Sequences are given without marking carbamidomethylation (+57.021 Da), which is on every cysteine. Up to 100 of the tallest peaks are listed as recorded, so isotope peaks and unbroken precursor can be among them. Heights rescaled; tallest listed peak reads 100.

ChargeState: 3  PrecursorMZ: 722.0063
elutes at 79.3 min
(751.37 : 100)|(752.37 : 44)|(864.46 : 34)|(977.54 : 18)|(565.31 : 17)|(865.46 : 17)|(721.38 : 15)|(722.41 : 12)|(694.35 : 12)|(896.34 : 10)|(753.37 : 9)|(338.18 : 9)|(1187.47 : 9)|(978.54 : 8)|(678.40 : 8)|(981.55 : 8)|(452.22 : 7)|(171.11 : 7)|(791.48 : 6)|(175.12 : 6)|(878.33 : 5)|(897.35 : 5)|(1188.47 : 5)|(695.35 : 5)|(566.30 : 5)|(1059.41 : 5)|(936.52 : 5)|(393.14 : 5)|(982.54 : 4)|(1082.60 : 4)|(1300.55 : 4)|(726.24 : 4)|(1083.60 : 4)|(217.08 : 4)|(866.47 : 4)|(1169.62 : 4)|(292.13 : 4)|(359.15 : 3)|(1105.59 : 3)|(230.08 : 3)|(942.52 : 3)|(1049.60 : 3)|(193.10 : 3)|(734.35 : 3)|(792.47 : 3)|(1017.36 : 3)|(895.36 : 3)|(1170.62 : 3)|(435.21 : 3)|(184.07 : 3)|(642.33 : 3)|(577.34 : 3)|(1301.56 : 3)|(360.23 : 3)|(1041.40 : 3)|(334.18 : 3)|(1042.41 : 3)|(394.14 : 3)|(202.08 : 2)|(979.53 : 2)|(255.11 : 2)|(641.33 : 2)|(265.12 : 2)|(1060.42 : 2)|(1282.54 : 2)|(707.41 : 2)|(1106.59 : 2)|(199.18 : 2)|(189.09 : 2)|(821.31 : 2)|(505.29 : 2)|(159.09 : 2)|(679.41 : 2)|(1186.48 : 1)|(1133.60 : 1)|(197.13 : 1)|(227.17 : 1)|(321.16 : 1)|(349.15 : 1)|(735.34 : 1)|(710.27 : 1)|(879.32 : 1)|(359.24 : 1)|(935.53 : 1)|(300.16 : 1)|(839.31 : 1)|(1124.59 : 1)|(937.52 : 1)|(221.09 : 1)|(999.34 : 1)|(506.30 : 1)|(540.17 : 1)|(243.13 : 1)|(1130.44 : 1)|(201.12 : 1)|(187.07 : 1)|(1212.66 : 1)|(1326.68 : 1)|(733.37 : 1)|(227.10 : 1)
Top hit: AVYTCN[Deamidated]EGYQLLGEINYR
Match probability: 0.98
Mods: deamidation on N6 | Matched intensity: 67% | Precursor neutral mass: 2162.997 Da
Identified fragments: 171.11: b2, 175.12: y1, 187.07: int EG, 193.10: int GY-CO, 199.18: int LL-CO, 221.09: int GY, 227.17: int LL, 243.13: int EI, 265.12: int YT, 292.13: int YQ, 300.16: int LGE, 321.16: y2-NH3, 334.18: b3, 338.18: y2, 349.15: int GYQ, 452.22: y3, 540.17: int YTCN[Deamidated], 565.31: y4, 694.35: y5, 733.37: y6-H2O, 734.35: y6-NH3, 751.37: y6, 752.37: y6 isotope, 753.37: y6 2nd isotope, 821.31: b7-H2O, 864.46: y7, 865.46: y7 isotope, 878.33: b8-H2O, 879.32: b8-H2O isotope, 896.34: b8, 897.35: b8 isotope, 977.54: y8, 978.54: y8 isotope, 1041.40: b9-H2O, 1059.41: b9, 1105.59: y9, 1187.47: b10, 1188.47: b10 isotope, 1282.54: b11-H2O, 1300.55: b11, 1301.56: b11 isotope

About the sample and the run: Derived from Homo sapiens. Sample details: material: depleted plasma; treatment: adalimumab; clinical group: axial spondyloarthritis, non-responder. Proteins were subjected to digestion with trypsin. Data acquired on Q Exactive HF.